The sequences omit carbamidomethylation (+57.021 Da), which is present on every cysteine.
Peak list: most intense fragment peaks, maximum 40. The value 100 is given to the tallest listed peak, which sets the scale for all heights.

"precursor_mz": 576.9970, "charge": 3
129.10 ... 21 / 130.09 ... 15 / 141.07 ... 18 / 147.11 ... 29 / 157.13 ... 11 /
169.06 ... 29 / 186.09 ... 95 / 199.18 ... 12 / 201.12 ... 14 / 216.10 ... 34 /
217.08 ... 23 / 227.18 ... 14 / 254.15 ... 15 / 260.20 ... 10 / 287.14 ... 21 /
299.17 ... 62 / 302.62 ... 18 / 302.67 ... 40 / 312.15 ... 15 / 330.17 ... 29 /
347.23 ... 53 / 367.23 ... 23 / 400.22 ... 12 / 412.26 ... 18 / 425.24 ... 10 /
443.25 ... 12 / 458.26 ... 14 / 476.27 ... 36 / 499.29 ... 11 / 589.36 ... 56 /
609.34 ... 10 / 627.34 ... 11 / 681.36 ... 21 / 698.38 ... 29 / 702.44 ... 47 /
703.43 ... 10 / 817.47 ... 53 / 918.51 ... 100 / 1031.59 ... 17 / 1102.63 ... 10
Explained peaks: y1-H2O 129.10, y1-NH3 130.09, y1 147.11, b2-NH3 169.06, b2 186.09, int LL-CO 199.18, int LS 201.12, int SQ 216.10, int TD 217.08, int LL 227.18, y2 260.20, int SQA 287.14, b3 299.17, int ITD-H2O 312.15, int ITD 330.17, y3 347.23, int LSQA 400.22, b4 412.26, int ITDL 443.25, y4-H2O 458.26, y4 476.27, b5 499.29, y5 589.36, b6-H2O 609.34, b6 627.34, b7-NH3 681.36, b7 698.38, y6 702.44, y7 817.47, y8 918.51, y9 1031.59, y10 1102.63
Peptide call: ANLLSQAITDLLESLK
Probability correct: 99%
Chemical formula: C76H133N19O26
Matched intensity: 86%
Bonds covered: 14 of 15
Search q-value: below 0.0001
Protein match: Talin 2 (EmuJ_001166200, A0A068XTY4)
Protein positions: 981-996
Measured neutral mass: 1727.969 Da
Order not fixed by the main ion series: A1-N2

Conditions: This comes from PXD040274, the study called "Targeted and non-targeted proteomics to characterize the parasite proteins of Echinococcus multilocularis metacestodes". The biological source of the sample is Echinococcus multilocularis. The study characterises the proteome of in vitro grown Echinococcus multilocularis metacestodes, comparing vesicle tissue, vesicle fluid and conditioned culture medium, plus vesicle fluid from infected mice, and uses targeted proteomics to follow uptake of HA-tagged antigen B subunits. Sample details: material: metacestode vesicle tissue; method: nanoLC C18, Q Exactive, data-dependent label-free. Cleavage enzyme: trypsin. The fragments were produced by HCD.